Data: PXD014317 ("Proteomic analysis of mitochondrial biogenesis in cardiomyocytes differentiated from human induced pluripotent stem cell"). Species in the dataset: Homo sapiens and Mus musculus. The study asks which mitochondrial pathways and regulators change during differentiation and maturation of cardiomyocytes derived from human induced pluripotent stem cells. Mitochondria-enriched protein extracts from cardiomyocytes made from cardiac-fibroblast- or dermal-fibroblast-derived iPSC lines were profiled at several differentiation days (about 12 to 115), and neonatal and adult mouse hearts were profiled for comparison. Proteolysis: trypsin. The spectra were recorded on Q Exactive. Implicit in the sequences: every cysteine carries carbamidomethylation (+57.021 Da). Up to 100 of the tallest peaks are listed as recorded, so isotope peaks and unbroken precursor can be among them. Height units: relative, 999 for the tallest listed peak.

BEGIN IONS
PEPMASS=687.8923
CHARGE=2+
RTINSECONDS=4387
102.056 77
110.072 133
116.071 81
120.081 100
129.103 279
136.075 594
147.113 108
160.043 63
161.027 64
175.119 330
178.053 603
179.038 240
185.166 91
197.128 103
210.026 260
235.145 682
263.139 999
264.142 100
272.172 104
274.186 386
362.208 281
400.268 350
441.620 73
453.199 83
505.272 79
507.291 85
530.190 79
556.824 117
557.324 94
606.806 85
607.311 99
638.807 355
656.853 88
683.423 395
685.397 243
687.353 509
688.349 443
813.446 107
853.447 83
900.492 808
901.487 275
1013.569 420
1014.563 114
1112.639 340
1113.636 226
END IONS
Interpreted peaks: y1 +R = 175.119, y2 +P = 272.172, y3 +K = 400.268, y6 +GLD = 685.397, y7 +Q = 813.446, y8 +S = 900.492, y9 +I = 1013.569, y9 2+ = 507.291, y10 +V = 1112.639, y10 2+ = 556.824, b2 +YV = 263.139, b3 +V = 362.208, a2 = 235.145, imm Y = 136.075, b2 iso1 = 264.142, y10 2+ iso1 = 557.324, y9 iso1 = 1014.563, y10 iso1 = 1113.636
Possible sequences:
* YVVISQGLDKPR [99%]
Molecular formula: C62H103N17O18
Monoisotopic mass: 1373.7667 Da
Matched intensity: 53%
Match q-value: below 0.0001
Order not shown by the fragments: Y1-V2, G7-D9